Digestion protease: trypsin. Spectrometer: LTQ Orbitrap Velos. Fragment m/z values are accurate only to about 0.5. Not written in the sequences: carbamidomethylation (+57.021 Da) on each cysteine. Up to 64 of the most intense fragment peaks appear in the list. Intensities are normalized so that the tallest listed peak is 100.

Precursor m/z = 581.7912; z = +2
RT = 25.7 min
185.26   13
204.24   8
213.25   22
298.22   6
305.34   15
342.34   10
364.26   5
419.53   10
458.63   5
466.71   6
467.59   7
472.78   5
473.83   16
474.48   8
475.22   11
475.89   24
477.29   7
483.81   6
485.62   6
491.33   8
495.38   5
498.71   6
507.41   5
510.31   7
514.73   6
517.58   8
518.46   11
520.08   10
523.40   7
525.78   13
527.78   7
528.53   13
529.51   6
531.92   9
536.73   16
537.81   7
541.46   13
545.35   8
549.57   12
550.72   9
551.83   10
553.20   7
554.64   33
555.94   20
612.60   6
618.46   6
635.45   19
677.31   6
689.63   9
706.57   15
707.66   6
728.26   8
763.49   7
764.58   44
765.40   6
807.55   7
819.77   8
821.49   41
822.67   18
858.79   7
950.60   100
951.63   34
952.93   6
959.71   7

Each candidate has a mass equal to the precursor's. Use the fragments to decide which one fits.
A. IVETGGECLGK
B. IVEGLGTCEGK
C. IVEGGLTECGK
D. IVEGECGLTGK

Answer D: IVEGECGLTGK. The matched b and y ions number 8 for A, 8 for B, 10 for C and 13 for D.

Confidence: confident, 99%
Fragment matches: {"y2": 204.24, "y3": 305.34, "y6": 635.45, "y7": 764.58, "y8": 821.49, "y9": 950.60, "y9 2+": 475.89, "b2": 213.25, "b3": 342.34, "b5": 528.53, "b9": 959.71, "y6-NH3": 618.46, "b5-H2O": 510.31, "a2": 185.26, "b5 isotope": 529.51, "y7 isotope": 765.40, "y8 isotope": 822.67, "y9 isotope": 951.63}